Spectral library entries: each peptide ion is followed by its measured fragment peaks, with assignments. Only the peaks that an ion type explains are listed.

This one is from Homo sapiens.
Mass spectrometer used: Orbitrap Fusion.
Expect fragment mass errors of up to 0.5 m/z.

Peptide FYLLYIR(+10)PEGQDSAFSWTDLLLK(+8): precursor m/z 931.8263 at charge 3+
159.1,0.17 "Imm-W"
268.2,0.19 "y2+"
283.1,1.00 "a2+"
311.1,0.80 "b2+"
381.3,0.14 "y3+"
424.2,0.28 "b3+"
425.2,0.09 "b3+ M+1"
494.4,0.13 "y4+"
609.4,0.07 "y5+"
710.5,0.12 "y6+"
896.5,0.14 "y7+"
979.5,0.11 "b7+"
980.5,0.06 "b7+ M+1"
983.5,0.17 "y8+"
984.5,0.09 "y8+ M+1"
991.1,0.12 "y17++"
1047.7,0.16 "y18++"
1128.9,0.21 "y19++"
1130.6,0.25 "y9+"
1131.6,0.09 "y9+ M+1"
1176.6,0.06 "y20-H2O++"
1185.8,0.39 "y20++"
1288.6,0.06 "y11+"
1324.0,0.07 "y22++"
Confidence: confident

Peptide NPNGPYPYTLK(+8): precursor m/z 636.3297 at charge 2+
136.2,0.07 "Imm-Y"
137.2,0.25 "y1-H2O+"
155.1,0.30 "y1+"
184.1,0.11 "a2+"
194.1,0.06 "b2-H2O+"
195.1,0.33 "b2-NH3+"
212.1,0.30 "b2+"
250.1,0.07 "y2-H2O+"
268.2,0.13 "y2+"
308.1,0.04 "b3-H2O+"
309.1,0.15 "b3-NH3+"
366.1,0.07 "b4-NH3+"
369.3,0.23 "y3+"
445.4,0.08 "y7++"
532.3,0.07 "y4+"
579.5,0.08 "y10++"
611.4,0.10 "y5-H2O+"
626.3,0.04 "b6-NH3+"
627.5,0.04 "parent-H2O++"
629.4,1.00 "y5+"
630.4,0.28 "y5+ M+1"
792.4,0.14 "y6+"
793.3,0.07 "y6+ M+1"
889.5,0.25 "y7+"
890.5,0.12 "y7+ M+1"
928.5,0.04 "y8-H2O+"
946.5,0.43 "y8+"
947.5,0.20 "y8+ M+1"
1043.5,0.08 "y9-NH3+"
1044.5,0.05 "y9-NH3+ M+1"
1060.5,0.15 "y9+"
1061.6,0.10 "y9+ M+1"
Confidence: confident